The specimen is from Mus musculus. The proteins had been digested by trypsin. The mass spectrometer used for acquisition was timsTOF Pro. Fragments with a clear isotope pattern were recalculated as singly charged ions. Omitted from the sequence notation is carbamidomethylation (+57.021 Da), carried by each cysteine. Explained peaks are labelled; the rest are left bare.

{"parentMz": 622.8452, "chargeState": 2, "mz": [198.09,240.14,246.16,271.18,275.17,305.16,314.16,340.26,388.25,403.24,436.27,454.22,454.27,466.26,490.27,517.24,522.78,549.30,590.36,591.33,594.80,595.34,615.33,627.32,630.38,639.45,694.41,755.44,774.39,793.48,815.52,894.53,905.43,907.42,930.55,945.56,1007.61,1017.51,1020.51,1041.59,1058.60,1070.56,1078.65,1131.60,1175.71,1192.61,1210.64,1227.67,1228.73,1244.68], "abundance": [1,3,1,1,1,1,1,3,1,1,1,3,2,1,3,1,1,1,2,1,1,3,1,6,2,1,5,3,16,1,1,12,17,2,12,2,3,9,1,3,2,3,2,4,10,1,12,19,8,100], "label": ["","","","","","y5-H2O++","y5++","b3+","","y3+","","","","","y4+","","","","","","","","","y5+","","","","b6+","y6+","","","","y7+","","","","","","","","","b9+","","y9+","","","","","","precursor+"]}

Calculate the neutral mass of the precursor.
Using (m/z − 1.00728) × 2, the mass is 1243.676 Da.

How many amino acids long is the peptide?
It contains 10 residues.

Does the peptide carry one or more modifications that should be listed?
No, none.

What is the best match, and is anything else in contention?
1. LLLMFHSLDR (0.99)

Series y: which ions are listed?
y3, y4, y5, y6, y7 and y9.